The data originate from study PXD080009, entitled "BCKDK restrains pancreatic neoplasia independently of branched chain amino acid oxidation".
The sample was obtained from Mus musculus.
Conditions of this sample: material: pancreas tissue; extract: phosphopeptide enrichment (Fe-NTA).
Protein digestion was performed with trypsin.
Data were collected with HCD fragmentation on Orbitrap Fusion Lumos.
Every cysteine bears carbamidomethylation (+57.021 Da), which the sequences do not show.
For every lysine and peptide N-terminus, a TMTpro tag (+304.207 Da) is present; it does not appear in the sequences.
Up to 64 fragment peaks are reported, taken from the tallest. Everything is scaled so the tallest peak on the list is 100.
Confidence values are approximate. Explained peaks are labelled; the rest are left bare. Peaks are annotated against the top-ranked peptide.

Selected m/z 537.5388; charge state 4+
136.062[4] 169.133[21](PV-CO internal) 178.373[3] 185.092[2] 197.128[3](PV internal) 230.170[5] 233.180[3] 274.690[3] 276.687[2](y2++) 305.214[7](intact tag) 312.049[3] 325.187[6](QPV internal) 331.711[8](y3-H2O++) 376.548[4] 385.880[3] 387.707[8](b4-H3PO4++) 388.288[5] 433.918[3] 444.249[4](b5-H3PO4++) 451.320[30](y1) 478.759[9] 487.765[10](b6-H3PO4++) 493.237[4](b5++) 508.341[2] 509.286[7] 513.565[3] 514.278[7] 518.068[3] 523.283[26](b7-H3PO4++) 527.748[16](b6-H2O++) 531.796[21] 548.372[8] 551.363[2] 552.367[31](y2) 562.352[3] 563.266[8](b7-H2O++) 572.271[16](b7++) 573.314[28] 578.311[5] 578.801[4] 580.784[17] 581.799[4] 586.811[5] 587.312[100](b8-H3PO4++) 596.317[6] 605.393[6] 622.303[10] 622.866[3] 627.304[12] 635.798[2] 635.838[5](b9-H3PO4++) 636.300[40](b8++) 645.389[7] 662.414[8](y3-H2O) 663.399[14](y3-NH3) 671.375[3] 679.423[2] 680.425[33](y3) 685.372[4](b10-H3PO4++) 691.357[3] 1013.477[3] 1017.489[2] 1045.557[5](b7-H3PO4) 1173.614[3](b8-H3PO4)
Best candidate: S(+79.97)REDLSAQPVQTK
Probability correct: 99%
Alternatives: none close
PTMs: phosphorylation on S1
Monoisotopic mass: 2146.1280 Da
Error: -0.9 ppm
Matched intensity: 65%
Bond coverage: 6 of 12
Source protein: Tight junction protein 1 (Tjp1, P39447)
Protein positions: 617-629
Taxon: Mus musculus
Neutral mass: 2146.126 Da
Stretches of unproven order: S1-L5, S6-A7, P9-V10